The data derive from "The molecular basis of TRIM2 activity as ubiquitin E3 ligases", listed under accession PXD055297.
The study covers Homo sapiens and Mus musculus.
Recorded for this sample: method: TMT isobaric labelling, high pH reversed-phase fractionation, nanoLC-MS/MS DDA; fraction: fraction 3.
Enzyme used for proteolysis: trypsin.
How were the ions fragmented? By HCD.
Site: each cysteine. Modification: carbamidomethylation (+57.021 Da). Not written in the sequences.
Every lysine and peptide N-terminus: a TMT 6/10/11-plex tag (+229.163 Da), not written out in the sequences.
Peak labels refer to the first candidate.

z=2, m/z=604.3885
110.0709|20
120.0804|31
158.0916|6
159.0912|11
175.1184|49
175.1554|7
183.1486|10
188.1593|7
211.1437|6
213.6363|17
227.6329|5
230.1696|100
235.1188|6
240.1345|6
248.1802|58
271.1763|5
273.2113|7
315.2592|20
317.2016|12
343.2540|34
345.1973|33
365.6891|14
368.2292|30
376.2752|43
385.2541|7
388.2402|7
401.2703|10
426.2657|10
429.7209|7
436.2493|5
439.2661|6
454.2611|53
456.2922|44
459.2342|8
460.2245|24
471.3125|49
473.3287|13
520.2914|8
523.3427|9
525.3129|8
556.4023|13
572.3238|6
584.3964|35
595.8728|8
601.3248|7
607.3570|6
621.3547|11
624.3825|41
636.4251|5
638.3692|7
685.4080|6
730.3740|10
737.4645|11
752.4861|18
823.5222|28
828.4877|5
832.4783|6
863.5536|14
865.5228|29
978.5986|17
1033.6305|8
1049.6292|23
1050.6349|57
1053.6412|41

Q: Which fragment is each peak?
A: 175.12 y_1 +R, 385.25 y_3 +PI, 456.29 y_4 +A, 624.38 y_6 +PA, 737.46 y_7 +I, 865.52 y_8 +Q, 343.25 b_1 +I, 471.31 b_2 +Q, 584.40 b_3 +I, 752.49 b_5 +PA, 823.52 b_6 +A, 158.09 y_1-NH3, 271.18 y_2-NH3, 368.23 y_3-NH3, 439.27 y_4-NH3, 607.36 y_6-NH3, 315.26 a_1, 556.40 a_3, 595.87 prec-NH3++, 240.13 internal PAA, 230.17 whole tag

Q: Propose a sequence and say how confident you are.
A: IQIPAAPIR
Probability: 99%